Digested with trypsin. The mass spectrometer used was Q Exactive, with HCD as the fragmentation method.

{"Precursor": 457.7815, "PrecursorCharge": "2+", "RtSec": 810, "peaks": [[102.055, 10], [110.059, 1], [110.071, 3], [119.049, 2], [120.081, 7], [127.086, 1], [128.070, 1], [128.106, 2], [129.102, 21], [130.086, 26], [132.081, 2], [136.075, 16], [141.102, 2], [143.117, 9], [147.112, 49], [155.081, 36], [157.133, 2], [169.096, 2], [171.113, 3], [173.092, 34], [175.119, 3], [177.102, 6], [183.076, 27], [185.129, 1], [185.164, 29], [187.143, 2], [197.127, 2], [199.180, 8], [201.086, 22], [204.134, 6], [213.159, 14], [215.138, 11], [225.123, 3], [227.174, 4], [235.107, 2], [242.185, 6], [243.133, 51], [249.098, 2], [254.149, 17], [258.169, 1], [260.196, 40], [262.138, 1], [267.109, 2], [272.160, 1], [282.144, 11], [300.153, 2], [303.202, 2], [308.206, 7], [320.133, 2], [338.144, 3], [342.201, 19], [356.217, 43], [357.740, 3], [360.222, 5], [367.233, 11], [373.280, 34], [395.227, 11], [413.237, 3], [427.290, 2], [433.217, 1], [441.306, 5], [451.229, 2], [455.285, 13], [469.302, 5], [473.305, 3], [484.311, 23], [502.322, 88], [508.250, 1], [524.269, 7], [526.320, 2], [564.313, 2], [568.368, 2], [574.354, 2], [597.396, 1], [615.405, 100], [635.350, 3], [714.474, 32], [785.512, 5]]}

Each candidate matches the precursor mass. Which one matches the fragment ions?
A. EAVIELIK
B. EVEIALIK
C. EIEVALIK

Choice A (EAVIELIK). Matched b and y fragment ions: 12 for A, 4 for B and 5 for C.

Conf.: high, 99%
Ions assigned: 615.41 y5, 502.32 y4, 243.13 internal-IE, 147.11 y1, 356.22 internal-IEL, 260.20 y2, 373.28 y3, 173.09 a2, 714.47 y6, 185.16 internal-VI-CO, 183.08 b2-H2O, 130.09 y1-NH3, 484.31 y4-H2O, 201.09 b2, 129.10 y1-H2O, 342.20 internal-VIE, 213.16 internal-VI, 455.29 internal-VIEL, 282.14 b3-H2O, 395.23 b4-H2O, 215.14 internal-IE-CO, 102.06 a1, 143.12 internal-AV-CO, 199.18 internal-LI-CO, 308.21 y5^2, 524.27 b5-H2O, 242.19 y2-H2O, 785.51 y7, 469.30 internal-IELI, 227.17 internal-LI, 171.11 internal-AV, 357.74 y6^2, 413.24 b4, 225.12 internal-IE-H2O, 300.15 b3, 597.40 y5-H2O, 272.16 a3